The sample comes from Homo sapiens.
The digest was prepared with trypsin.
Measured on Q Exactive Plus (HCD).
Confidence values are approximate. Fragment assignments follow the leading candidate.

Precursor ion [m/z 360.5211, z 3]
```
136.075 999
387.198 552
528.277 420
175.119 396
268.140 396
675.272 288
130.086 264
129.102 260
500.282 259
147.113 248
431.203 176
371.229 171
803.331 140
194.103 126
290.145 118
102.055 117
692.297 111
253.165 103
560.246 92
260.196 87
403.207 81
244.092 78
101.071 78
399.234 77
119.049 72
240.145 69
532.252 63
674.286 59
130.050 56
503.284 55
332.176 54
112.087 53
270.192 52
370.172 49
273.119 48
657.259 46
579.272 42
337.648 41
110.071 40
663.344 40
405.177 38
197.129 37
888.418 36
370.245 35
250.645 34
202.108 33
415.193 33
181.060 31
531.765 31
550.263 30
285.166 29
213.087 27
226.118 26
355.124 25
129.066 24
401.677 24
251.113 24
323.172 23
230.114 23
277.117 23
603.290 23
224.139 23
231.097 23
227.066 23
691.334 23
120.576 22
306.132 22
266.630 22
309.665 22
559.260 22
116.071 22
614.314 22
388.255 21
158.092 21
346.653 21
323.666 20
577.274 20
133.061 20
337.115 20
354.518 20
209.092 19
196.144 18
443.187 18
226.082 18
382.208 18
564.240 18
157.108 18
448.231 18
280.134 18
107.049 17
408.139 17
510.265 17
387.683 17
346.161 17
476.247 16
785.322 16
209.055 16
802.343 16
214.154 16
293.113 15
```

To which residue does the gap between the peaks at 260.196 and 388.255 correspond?
Measured gap 128.059 versus residue mass 128.059: a match to glutamine (Q).

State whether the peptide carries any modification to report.
Nope.

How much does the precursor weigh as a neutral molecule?
Evaluating 3 × (m/z − 1.00728) gives 1078.541 Da.

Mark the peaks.
147.113 → y1
260.196 → y2
388.255 → y3
503.284 → y4
476.247 → y7++
285.166 → b2
448.231 → b3
577.274 → b4
692.297 → b5
346.653 → b5++
129.102 → y1-H2O
130.086 → y1-NH3
370.245 → y3-H2O
371.229 → y3-NH3
614.314 → y5-H2O
268.140 → b2-NH3
431.203 → b3-NH3
559.260 → b4-H2O
560.246 → b4-NH3
280.134 → b4-H2O++
674.286 → b5-H2O
675.272 → b5-NH3
337.648 → b5-H2O++
802.343 → b6-H2O
803.331 → b6-NH3
401.677 → b6-H2O++
101.071 → a1
354.518 → precursor-H2O+++
244.092 → int(DQ)
293.113 → int(YE)
408.139 → int(YED)
564.240 → int(RYED)
102.055 → immonium E
112.087 → immonium R-NH3
136.075 → immonium Y

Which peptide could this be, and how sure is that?
QRYEDQLK 0.99

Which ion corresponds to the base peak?
Ion immonium Y is the peak at m/z 136.075: the immonium ion of tyrosine.

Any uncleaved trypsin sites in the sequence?
1 missed, following R2.

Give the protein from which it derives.
ATPase family AAA domain-containing protein 3A (ATAD3A, Q9NVI7), residues 139 to 146; number of other genes with the same peptide: 1.

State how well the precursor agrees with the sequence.
A theoretical m/z of 360.5209 puts the error at +0.7 ppm.